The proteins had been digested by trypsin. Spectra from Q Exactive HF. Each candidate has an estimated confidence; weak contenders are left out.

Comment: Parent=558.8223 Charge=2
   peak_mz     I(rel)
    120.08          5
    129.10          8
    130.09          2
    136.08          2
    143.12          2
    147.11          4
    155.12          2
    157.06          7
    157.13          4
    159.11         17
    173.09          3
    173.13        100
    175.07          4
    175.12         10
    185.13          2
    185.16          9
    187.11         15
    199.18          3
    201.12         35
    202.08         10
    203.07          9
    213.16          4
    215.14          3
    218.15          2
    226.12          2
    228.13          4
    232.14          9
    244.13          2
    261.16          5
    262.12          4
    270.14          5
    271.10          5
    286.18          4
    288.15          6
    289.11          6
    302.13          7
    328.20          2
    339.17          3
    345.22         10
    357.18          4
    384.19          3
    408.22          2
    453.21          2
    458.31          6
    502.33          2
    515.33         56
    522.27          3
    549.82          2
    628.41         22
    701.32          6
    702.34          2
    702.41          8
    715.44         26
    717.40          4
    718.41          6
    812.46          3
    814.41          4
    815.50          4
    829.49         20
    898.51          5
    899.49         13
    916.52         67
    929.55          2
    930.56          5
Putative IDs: {"SLSNSLGLLGR": 0.99}
Modified residues: none | Precursor mass error: +0.2 ppm | Intensity explained: 69% | Bonds covered: 9 of 10 | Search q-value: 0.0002 | Neutral mass: 1115.630 Da | Order not shown by the fragments: S1-L2
Marked peaks: 173.13 [a2], 916.52 [y9], 515.33 [y5], 201.12 [b2], 715.44 [y7], 628.41 [y6], 829.49 [y8], 899.49 [y9-NH3], 202.08 [int(SN)], 175.12 [y1], 345.22 [y3], 232.14 [y2], 458.31 [y4], 289.11 [int(SNS)], 288.15 [b3], 270.14 [b3-H2O], 271.10 [int(SNS-H2O)], 898.51 [y9-H2O], 812.46 [y8-NH3], 384.19 [b4-H2O], 328.20 [y3-NH3], 549.82 [parent-H2O^2]